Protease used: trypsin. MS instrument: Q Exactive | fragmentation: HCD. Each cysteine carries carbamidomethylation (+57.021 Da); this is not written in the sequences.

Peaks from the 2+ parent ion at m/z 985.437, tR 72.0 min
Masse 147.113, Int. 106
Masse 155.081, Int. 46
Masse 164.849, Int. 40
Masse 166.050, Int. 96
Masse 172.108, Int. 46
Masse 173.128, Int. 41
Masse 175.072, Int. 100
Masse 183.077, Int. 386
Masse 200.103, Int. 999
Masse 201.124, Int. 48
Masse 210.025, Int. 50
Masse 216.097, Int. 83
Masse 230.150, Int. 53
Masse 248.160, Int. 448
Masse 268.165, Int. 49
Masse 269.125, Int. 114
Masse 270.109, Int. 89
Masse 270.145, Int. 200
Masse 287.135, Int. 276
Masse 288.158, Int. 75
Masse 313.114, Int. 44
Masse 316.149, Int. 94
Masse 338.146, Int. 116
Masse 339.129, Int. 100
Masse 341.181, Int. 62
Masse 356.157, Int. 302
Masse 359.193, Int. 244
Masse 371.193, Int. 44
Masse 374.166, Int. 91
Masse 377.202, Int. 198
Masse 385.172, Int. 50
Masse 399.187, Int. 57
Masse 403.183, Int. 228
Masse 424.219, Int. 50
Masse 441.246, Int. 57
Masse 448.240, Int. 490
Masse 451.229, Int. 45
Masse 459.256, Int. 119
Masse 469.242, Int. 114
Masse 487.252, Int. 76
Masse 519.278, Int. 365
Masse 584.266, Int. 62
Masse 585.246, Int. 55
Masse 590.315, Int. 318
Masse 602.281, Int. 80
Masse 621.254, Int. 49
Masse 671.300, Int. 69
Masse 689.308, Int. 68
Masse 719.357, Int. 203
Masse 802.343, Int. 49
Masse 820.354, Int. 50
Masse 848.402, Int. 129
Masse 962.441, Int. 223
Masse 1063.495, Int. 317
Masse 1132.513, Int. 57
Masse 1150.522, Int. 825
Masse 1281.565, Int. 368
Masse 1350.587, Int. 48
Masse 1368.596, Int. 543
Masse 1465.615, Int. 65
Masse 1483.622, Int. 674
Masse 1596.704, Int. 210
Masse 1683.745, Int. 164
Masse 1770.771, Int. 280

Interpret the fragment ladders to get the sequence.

The precursor at m/z 985.437, charge 2+, has a neutral mass of 1968.859 Da.

Start at 19.018 (water plus a proton) and follow the y series from the C-terminus:
y1 147.113: +128.095 = K
y2 248.160: +101.047 = T
y3 377.202: +129.042 = E
y4 448.240: +71.038 = A
y5 519.278: +71.038 = A
y6 590.315: +71.037 = A
y7 719.357: +129.042 = E
y8 848.402: +129.045 = E
y9 962.441: +114.039 = N
y10 1063.495: +101.054 = T
y11 1150.522: +87.027 = S
y12 1281.565: +131.043 = M
y13 1368.596: +87.031 = S
y14 1483.622: +115.026 = D
y15 1596.704: +113.082 = L/I
y16 1683.745: +87.041 = S
y17 1770.771: +87.026 = S
Spacing between the final y ion and MH+: 199.10 = a gap consistent with A + Q

Here is the b series, read from the N-terminus and starting from a proton (1.007):
b2 200.103: +199.096 = a gap consistent with A + Q
b3 287.135: +87.032 = S
b4 374.166: +87.031 = S
b5 487.252: +113.086 = L/I
b6 602.281: +115.029 = D
b7 689.308: +87.027 = S
b8 820.354: +131.046 = M

Reading, N- to C-terminus: [199.096]SSLDSMSTNEEAAAETK (unresolved stretches are given as masses). Mass does not tell L from I, so L stands for either.

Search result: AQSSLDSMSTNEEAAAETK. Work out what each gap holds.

The gap of 199.096 is AQ, calculated 199.096.
The peptide's calculated mass is 1968.858 Da.

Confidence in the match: 99%
Assignments: y1 +K at 147.113, y2 +T at 248.160, y3 +E at 377.202, y4 +A at 448.240, y5 +A at 519.278, y6 +A at 590.315, y7 +E at 719.357, y8 +E at 848.402, y9 +N at 962.441, y10 +T at 1063.495, y11 +S at 1150.522, y12 +M at 1281.565, y13 +S at 1368.596, y14 +D at 1483.622, y15 +L at 1596.704, y16 +S at 1683.745, y17 +S at 1770.771, b2 +AQ at 200.103, b3 +S at 287.135, b4 +S at 374.166, b5 +L at 487.252, b6 +D at 602.281, b7 +S at 689.308, b8 +M at 820.354, y2-H2O at 230.150, y3-H2O at 359.193, y11-H2O at 1132.513, y13-H2O at 1350.587, y14-H2O at 1465.615, b2-NH3 at 183.077, b3-H2O at 269.125, b3-NH3 at 270.109, b4-H2O at 356.157, b5-H2O at 469.242, b6-H2O at 584.266, b6-NH3 at 585.246, b7-H2O at 671.300, b8-H2O at 802.343, a2 at 172.108, a5 at 459.256, internal SL-CO at 173.128, internal SS at 175.072, internal SL at 201.124, internal QS at 216.097, internal SSL-H2O at 270.145, internal SSL at 288.158, internal SLD at 316.149, internal SSLD at 403.183